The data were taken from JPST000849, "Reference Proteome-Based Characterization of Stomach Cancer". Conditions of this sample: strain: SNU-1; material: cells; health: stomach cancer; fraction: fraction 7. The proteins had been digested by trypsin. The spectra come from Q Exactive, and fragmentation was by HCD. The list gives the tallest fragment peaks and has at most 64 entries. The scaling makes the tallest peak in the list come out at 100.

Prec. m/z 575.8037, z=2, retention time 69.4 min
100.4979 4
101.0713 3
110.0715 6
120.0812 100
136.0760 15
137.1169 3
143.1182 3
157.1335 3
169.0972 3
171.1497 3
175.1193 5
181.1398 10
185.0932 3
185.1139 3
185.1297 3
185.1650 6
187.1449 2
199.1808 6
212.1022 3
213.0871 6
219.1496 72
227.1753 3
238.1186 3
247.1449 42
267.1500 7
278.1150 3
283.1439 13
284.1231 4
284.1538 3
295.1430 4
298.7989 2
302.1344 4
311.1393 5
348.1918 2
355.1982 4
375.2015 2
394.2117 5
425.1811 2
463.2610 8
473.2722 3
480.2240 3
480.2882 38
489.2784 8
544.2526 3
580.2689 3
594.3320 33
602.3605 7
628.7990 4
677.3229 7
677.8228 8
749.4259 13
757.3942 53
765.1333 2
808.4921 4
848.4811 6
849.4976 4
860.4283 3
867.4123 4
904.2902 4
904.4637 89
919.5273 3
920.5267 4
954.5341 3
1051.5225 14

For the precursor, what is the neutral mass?
Using (m/z − 1.00728) × 2, the mass is 1149.593 Da.

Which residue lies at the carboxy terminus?
Arginine (R).

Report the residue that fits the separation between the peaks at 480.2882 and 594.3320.
The match is asparagine (N): gap 114.0438, residue mass 114.0429.

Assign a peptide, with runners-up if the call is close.
VFFYNPTTR[Label:13C(6)] (0.99)

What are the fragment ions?
imm(F) = 120.08, y7 = 904.46, a2 = 219.15, y6 = 757.39, b2 = 247.14, y4 = 480.29, y5 = 594.33, imm(Y) = 136.08, internal FY-CO = 283.14, y1 = 181.14, y4-NH3 = 463.26, internal FF-CO = 267.15, internal FY = 311.14, b3 = 394.21, internal FF = 295.14, internal NP = 212.10, internal YN = 278.12, internal FYN = 425.18

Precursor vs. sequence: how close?
Error in ppm: +1.2 (calculated m/z 575.8030).

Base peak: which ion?
Assignment for m/z 120.0812: imm(F), i.e. the immonium ion of phenylalanine.